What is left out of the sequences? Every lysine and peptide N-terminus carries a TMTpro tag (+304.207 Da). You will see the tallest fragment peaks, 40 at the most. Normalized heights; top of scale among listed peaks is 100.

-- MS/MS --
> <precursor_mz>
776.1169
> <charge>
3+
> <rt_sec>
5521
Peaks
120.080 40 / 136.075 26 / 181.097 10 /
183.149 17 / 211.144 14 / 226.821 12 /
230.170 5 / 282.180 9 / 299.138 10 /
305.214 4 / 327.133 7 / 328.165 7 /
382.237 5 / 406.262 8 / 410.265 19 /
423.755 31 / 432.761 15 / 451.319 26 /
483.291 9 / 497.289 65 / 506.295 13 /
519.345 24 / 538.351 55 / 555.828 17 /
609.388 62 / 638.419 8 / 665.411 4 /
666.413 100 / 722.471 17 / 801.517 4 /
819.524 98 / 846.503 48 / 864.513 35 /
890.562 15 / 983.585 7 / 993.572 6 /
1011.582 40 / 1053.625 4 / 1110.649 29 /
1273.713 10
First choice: TLFPTFVYYAPLASK (prob. 0.99)
Modified residues: only the fixed ones
Formula: C102[13C]14H174N18[15N]4O27
Mass error: +0.8 ppm
Share of listed intensity explained: 79%
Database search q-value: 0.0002
Taxon: Bdellovibrio bacteriovorus
Neutral mass: 2325.329 Da
Residues whose order the peaks leave open: P4-T5
Peak assignments:
F immonium 120.080
Y immonium 136.075
int PL-CO 183.149
int PL 211.144
int APL 282.180
int YY-CO 299.138
whole tag 305.214
int YY 327.133
b1 406.262
y5^2+ 410.265
y1 451.319
b2 519.345
y2 538.351
y3 609.388
a3 638.419
b3 666.413
y4 722.471
y5-H2O 801.517
y5 819.524
b5-H2O 846.503
b5 864.513
y6 890.562
a6 983.585
b6-H2O 993.572
b6 1011.582
y7 1053.625
b7 1110.649
b8 1273.713

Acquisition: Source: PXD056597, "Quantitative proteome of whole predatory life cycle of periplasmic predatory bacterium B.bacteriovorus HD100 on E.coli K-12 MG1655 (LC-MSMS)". organism=Bdellovibrio bacteriovorus HD100. The sample: strain: HD100 and K-12 MG1655; material: cell pellet; genotype: wild type; medium: Ca/HEPES buffer. Enzyme used for proteolysis: trypsin. These spectra were measured on Orbitrap Fusion Lumos.